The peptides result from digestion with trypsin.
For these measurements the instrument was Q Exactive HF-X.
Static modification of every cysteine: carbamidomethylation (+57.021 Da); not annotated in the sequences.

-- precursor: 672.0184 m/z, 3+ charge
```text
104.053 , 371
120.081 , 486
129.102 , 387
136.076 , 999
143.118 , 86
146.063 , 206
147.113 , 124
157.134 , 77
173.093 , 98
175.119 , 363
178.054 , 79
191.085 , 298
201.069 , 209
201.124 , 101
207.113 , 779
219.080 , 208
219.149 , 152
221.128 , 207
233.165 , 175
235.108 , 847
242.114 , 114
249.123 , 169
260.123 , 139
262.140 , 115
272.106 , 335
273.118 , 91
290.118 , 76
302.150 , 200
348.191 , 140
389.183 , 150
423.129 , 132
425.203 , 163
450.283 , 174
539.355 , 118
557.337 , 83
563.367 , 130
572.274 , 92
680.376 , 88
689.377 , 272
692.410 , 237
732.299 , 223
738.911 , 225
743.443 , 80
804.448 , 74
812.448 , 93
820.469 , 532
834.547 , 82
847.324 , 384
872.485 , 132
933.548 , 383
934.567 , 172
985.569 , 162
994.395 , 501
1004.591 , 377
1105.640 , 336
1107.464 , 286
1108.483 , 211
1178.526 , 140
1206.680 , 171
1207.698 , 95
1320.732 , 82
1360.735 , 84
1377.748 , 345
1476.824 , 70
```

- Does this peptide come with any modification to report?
  No, there is none to report.

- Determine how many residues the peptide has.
  A total of 18 residues.

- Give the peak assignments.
  175.119 = y1 +R, 450.283 = y3 +FK, 563.367 = y4 +I, 692.410 = y5 +E, 820.469 = y6 +Q, 933.548 = y7 +I, 1004.591 = y8 +A, 1105.640 = y9 +T, 1206.680 = y10 +T, 1320.732 = y11 +N, 1377.748 = y12 +G, 689.377 = y12²⁺, 1476.824 = y13 +V, 738.911 = y13²⁺, 812.448 = y14²⁺ +F, 219.080 = b2 +MS, 290.118 = b3 +A, 1360.735 = y12-NH3, 680.376 = y12-H2O²⁺, 201.069 = b2-H2O, 272.106 = b3-H2O, 191.085 = a2, 173.093 = internal AT, 221.128 = internal TF-CO, 242.114 = internal SAT-H2O, 249.123 = internal TF, 260.123 = internal SAT, 273.118 = internal GNT, 348.191 = internal TFV, 104.053 = immonium M, 120.081 = immonium F

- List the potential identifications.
  MSATFVGNTTAIQEIFKR
Certainty: confident, 99%

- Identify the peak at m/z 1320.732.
  You are looking at y11 at m/z 1320.732, which corresponds to the last 11 residues (NTTAIQEIFKR), charge 1+.

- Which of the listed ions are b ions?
  b2 and b3.

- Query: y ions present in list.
  y1, y3, y4, y5, y6, y7, y8, y9, y10, y11, y12, y13 and y14.